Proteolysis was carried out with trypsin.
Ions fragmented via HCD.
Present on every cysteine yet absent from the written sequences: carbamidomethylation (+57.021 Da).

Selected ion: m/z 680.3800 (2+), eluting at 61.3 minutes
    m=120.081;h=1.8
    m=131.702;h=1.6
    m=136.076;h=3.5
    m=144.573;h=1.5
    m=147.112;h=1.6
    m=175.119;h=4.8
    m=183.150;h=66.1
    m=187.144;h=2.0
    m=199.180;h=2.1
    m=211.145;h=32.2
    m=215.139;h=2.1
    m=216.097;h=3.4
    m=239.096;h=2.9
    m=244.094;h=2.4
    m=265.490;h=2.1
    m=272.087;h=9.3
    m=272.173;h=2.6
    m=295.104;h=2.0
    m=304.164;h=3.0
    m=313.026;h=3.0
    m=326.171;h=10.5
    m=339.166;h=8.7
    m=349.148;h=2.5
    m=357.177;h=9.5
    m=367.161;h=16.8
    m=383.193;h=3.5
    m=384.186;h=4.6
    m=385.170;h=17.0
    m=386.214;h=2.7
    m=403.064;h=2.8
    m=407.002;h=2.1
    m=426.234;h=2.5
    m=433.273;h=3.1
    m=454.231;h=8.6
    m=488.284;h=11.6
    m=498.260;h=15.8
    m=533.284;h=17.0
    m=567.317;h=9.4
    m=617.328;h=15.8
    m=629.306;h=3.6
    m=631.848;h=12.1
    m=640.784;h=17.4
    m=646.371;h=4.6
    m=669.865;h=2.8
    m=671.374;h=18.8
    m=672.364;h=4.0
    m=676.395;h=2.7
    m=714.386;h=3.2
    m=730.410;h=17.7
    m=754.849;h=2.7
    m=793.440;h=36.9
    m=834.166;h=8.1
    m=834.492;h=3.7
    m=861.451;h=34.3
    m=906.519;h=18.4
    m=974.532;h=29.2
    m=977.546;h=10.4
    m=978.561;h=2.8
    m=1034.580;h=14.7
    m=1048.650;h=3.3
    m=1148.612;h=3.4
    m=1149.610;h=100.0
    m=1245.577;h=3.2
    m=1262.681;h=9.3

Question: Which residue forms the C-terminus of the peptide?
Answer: Arginine, R.

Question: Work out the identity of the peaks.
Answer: {"120.081": "F immonium", "175.119": "y1", "183.150": "a2", "211.145": "b2", "244.094": "int(N[Deamidated]GA)", "272.173": "y2", "326.171": "b3", "357.177": "int(IN[Deamidated]GA)", "383.193": "b4", "386.214": "y3", "426.234": "a5", "454.231": "b5", "533.284": "y4", "567.317": "b6", "631.848": "y11²⁺", "646.371": "y5", "671.374": "prec-H2O²⁺", "714.386": "b7", "793.440": "y6", "906.519": "y7", "974.532": "b9", "977.546": "y8", "1034.580": "y9", "1149.610": "y10", "1262.681": "y11"}

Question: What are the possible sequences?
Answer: PIN[Deamidated]GAIFIFNPR
Confidence in the match: highly likely

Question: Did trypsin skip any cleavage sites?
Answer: No, none.

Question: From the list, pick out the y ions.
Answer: y1, y2, y3, y4, y5, y6, y7, y8, y9, y10 and y11.

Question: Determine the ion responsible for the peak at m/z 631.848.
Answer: The ion at m/z 631.848 is y11²⁺, corresponding to the last 11 residues (INGAIFIFNPR), charge 2+.